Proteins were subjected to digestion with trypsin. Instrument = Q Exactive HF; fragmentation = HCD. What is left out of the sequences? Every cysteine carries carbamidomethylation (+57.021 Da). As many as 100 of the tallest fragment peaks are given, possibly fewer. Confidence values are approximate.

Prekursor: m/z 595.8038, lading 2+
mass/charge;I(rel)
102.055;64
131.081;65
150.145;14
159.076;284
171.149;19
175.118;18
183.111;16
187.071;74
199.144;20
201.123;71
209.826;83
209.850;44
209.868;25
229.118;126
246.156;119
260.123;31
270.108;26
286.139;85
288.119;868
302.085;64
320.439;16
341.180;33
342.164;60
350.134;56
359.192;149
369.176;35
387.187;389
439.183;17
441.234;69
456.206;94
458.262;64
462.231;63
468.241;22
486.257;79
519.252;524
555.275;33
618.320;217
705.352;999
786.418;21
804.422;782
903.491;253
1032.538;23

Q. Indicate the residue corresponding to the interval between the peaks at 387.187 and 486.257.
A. Gap 99.070: valine (V), residue mass 99.068.

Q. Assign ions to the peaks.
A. 102.06: immonium E | 131.08: a2 | 159.08: b2 | 171.15: internal VV-28 | 175.12: y1 | 187.07: internal GE | 199.14: internal VV | 201.12: internal EV-28 | 229.12: internal EV | 246.16: y2 | 260.12: a3 | 270.11: b3-18 | 286.14: internal GEV | 288.12: b3 | 359.19: a4 | 369.18: b4-18 | 387.19: b4 | 458.26: a5 | 462.23: y4 | 468.24: b5-18 | 486.26: b5 | 519.25: y5 | 555.28: b6-18 | 618.32: y6 | 705.35: y7 | 786.42: y8-18 | 804.42: y8 | 903.49: y9 | 1032.54: y10

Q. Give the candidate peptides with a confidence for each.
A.
1. TGEVVSVGSEAR: 99%

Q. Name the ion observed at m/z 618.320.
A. m/z 618.320 = y6; the last 6 residues (VGSEAR), charge 1+.

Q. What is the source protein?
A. Cell shape-determining protein MreB (mreB, A0A3S6QNM2, Liquorilactobacillus hordei), residues 41 to 52.